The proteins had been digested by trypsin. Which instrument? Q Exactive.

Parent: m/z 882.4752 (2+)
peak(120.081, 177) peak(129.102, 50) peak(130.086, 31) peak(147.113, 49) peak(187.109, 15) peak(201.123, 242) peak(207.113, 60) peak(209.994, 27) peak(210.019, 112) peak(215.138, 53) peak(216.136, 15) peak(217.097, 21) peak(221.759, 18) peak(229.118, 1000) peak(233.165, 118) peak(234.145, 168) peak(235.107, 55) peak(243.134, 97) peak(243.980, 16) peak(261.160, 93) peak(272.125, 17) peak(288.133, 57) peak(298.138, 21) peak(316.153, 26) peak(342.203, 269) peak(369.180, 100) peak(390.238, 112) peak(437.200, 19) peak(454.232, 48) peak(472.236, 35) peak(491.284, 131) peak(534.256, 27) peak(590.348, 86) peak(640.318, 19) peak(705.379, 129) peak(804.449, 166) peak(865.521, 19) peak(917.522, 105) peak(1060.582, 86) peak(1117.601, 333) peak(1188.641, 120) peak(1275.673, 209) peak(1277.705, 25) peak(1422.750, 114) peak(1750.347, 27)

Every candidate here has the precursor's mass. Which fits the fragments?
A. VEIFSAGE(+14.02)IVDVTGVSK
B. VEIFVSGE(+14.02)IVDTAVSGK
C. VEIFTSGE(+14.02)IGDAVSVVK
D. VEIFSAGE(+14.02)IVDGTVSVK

Answer: A

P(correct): 0.90
Matched peaks: 147.113 -> y1 | 234.145 -> y2 | 390.238 -> y4 | 491.284 -> y5 | 590.348 -> y6 | 705.379 -> y7 | 804.449 -> y8 | 917.522 -> y9 | 1060.582 -> y10 | 1117.601 -> y11 | 1188.641 -> y12 | 1275.673 -> y13 | 1422.750 -> y14 | 229.118 -> b2 | 342.203 -> b3 | 129.102 -> y1-H2O | 130.086 -> y1-NH3 | 216.136 -> y2-H2O | 201.123 -> a2 | 187.109 -> int. VS | 207.113 -> int. FS-CO | 215.138 -> int. EI-CO | 217.097 -> int. FS-H2O | 233.165 -> int. IF-CO | 235.107 -> int. FS | 243.134 -> int. EI | 261.160 -> int. IF | 272.125 -> int. AGE(+14.02) | 298.138 -> int. DVT-H2O | 316.153 -> int. DVT | 120.081 -> immonium F